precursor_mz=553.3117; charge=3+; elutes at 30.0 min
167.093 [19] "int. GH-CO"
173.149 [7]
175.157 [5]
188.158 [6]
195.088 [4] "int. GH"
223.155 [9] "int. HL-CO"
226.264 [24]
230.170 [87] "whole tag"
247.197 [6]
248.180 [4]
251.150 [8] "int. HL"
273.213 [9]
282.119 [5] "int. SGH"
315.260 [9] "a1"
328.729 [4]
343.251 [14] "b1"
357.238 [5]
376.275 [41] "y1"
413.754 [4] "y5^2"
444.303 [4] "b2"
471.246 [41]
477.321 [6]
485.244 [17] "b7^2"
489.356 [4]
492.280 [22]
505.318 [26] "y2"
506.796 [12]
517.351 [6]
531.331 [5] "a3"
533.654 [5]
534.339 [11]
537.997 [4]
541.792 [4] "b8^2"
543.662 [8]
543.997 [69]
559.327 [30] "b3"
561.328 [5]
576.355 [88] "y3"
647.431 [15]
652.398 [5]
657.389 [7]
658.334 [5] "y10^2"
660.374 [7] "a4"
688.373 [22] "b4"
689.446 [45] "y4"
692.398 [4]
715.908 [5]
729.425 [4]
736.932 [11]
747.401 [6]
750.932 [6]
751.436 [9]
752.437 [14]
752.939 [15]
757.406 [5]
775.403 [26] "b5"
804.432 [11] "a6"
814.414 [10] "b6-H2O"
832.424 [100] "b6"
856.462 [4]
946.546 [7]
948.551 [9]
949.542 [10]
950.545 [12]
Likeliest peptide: [TMT6plex]-ITDESGHLAEK[TMT6plex] (prob. 0.99)
Elemental formula: C66[13C]8H122N16[15N]2O24
Calculated mass: 1656.9088 Da
Matched intensity: 59%
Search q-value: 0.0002
Observed mass: 1656.913 Da
Order not shown by the fragments: none

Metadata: Source organism: Homo sapiens. Enzyme used for proteolysis: trypsin. The mass spectrometer used was Orbitrap Fusion, with HCD as the fragmentation method.